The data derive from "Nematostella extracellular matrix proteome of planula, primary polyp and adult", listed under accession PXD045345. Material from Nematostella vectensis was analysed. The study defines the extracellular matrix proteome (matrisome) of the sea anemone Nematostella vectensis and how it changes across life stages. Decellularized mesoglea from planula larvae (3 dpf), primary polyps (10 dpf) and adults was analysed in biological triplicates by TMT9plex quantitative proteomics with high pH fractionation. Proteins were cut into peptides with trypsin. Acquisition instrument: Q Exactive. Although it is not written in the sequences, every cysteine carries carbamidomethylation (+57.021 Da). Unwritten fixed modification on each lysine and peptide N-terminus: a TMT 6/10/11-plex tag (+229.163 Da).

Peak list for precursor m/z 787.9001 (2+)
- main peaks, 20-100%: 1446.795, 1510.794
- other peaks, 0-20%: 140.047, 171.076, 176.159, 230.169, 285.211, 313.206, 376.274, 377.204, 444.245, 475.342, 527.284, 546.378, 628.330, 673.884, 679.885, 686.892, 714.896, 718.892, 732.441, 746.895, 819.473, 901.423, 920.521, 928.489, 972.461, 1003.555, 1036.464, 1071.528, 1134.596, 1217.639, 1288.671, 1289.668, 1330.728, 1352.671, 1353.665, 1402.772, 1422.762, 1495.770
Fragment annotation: 376.27 y1; 475.34 y2; 546.38 y3; 732.44 y5; 819.47 y6; 920.52 y7; 377.20 b1; 1003.56 y8-64; 1134.60 y9-64; 444.25 b2-64; 1036.46 b8-64; 230.17 cleaved tag
Interpretation: M[Oxidation]MM[Oxidation]TSGEAVK
Certainty: 45%
Next best: M[Oxidation]M[Oxidation]MTSGEAVK (confidence 40%)
Precursor neutral mass: 1573.786 Da